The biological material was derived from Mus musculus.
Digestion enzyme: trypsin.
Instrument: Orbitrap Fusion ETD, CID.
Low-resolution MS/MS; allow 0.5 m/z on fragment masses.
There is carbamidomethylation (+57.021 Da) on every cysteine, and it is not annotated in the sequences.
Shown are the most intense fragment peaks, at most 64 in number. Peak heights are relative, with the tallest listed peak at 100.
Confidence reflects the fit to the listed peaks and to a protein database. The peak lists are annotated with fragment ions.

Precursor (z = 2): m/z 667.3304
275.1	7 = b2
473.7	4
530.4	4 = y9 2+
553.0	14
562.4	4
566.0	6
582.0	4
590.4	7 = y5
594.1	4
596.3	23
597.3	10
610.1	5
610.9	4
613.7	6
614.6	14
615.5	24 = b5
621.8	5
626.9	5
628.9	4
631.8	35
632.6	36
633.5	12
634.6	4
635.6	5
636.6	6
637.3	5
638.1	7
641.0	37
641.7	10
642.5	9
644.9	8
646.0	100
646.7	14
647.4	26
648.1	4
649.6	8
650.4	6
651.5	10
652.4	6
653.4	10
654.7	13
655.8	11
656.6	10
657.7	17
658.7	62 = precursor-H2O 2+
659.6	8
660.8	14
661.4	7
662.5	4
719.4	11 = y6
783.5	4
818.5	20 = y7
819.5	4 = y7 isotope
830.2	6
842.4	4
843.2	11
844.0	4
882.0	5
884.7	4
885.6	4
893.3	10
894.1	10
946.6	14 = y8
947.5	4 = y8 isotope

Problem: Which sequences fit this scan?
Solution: (carb)-CAIKVEQSAER
Chance of being right: 85%